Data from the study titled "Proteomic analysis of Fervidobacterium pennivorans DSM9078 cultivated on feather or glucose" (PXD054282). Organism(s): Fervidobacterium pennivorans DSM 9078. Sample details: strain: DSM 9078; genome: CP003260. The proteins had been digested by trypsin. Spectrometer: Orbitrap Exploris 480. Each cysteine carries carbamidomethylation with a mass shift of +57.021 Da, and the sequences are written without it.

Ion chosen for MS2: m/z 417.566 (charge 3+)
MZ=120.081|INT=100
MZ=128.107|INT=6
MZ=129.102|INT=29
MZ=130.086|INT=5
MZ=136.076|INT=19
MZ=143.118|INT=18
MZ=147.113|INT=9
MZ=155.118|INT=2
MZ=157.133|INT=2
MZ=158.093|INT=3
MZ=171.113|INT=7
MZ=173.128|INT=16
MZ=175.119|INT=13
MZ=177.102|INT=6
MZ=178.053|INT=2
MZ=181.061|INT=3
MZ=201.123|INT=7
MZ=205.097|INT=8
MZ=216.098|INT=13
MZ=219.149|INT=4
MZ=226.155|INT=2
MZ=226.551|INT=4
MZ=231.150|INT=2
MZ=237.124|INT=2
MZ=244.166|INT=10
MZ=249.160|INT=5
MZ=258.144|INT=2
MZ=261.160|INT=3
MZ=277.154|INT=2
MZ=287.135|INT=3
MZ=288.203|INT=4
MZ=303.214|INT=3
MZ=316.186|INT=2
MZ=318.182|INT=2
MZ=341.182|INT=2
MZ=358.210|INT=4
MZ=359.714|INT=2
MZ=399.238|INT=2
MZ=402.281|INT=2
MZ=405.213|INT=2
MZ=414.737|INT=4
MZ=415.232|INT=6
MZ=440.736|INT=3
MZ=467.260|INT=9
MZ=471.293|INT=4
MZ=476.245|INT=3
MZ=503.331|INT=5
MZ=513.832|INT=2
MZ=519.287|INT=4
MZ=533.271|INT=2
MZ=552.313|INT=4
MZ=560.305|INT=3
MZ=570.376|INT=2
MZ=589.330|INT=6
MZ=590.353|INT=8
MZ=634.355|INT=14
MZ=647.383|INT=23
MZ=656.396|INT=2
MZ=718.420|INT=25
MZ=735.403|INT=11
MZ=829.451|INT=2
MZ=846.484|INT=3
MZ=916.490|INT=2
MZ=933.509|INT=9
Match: FGISQAGSTVRK (99%)
Chemical formula: C54H91N17O17; Monoisotopic mass: 1249.6779 Da; Share of listed intensity explained: 67%; Bonds covered: 10 of 11; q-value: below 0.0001; Organism: Fervidobacterium pennivorans; Peptide ends: one end was not made by the enzyme
Marked peaks: imm. F 120.081; y1-H2O 129.102; y1-NH3 130.086; int GI-CO 143.118; y1 147.113; int GI 171.113; int IS-CO 173.128; a2 177.102; int IS 201.123; b2 205.097; int SQ 216.098; int GIS 258.144; int SQA 287.135; y2 303.214; b3 318.182; y7^2 359.714; y3 402.281; b4 405.213; y8-H2O^2 414.737; y8-NH3^2 415.232; y9^2 467.260; y4 503.331; b5 533.271; y11^2 552.313; y6 647.383; y7 718.420; y8-NH3 829.451; y8 846.484; y9-NH3 916.490; y9 933.509